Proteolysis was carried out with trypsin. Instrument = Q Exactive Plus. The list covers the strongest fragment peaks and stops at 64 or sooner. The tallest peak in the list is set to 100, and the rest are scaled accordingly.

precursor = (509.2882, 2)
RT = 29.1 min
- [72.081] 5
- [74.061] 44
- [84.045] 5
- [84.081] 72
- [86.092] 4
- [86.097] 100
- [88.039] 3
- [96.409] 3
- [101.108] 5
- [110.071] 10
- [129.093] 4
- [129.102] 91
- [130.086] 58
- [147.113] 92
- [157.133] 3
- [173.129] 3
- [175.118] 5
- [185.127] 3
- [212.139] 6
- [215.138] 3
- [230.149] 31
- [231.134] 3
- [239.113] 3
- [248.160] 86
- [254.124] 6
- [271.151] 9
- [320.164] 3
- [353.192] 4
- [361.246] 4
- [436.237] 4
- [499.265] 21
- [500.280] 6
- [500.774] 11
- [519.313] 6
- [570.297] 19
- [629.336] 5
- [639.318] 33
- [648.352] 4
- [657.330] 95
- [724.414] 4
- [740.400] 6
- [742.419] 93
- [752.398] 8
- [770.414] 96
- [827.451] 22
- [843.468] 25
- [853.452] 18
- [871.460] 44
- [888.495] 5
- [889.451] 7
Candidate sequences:
1. NRVEASITK, 99%
Monoisotopic mass: 1016.5615 Da
Precursor mass error: +0.4 ppm
Explained intensity: 92%
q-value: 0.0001
Observed mass: 1016.562 Da
Order not shown by the fragments: N1-R2
Peaks accounted for: 147.11 (y1) | 248.16 (y2) | 361.25 (y3) | 519.31 (y5) | 648.35 (y6) | 271.15 (b2) | 499.27 (b4) | 570.30 (b5) | 657.33 (b6) | 770.41 (b7) | 871.46 (b8) | 436.24 (b8^2) | 129.10 (y1-H2O) | 130.09 (y1-NH3) | 230.15 (y2-H2O) | 231.13 (y2-NH3) | 254.12 (b2-NH3) | 353.19 (b3-NH3) | 639.32 (b6-H2O) | 320.16 (b6-H2O^2) | 752.40 (b7-H2O) | 853.45 (b8-H2O) | 629.34 (a6) | 742.42 (a7) | 843.47 (a8) | 500.28 (p-H2O^2) | 500.77 (p-NH3^2) | 215.14 (internal-IT) | 72.08 (immonium V) | 74.06 (immonium T) | 84.05 (immonium E-H2O) | 84.08 (immonium K-NH3) | 86.10 (immonium L/I) | 101.11 (immonium K)